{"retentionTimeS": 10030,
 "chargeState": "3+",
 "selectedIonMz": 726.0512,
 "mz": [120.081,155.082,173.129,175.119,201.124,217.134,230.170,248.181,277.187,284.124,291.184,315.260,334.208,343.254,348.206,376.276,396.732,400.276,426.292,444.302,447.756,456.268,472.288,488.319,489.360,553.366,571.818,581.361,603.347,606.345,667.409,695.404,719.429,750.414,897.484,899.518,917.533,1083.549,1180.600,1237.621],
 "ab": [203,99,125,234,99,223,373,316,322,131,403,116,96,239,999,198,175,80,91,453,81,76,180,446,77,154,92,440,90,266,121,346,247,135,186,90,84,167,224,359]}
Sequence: [TMT6plex]-ITHNPFGPGQ[Deamidated]FFDLSIR (prob. 0.95)
Chemical formula: C99[13C]4H151N24[15N]O27
Calculated mass: 2175.1316 Da
Precursor error: +0.1 ppm
Explained intensity: 73%
Bonds covered: 13 of 16
Neutral mass: 2175.132 Da
Order not fixed by the main ion series: G9-Q10, L14-I16
Assignments: 120.081: immonium F, 155.082: internal GP, 173.129: internal LS-CO, 175.119: y1, 201.124: internal LS, 230.170: intact tag, 284.124: internal PGQ[Deamidated], 291.184: b3²⁺, 315.260: a1, 343.254: b1, 348.206: b4²⁺, 396.732: b5²⁺, 426.292: b2-H2O, 444.302: b2, 488.319: y4, 553.366: a3, 581.361: b3, 603.347: y5, 667.409: a4, 695.404: b4, 750.414: y6, 897.484: y7, 1083.549: y9, 1180.600: y10, 1237.621: y11

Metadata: The sample derives from Homo sapiens. Recorded for this sample: material: lung tissue; clinical group: never-smoker lung adenocarcinoma without EGFR or ALK alteration; extract: tryptic peptides, high-pH reversed-phase fraction, global proteome; fraction: 15. Digestion: trypsin. Spectra were acquired by HCD fragmentation; the instrument was Q Exactive.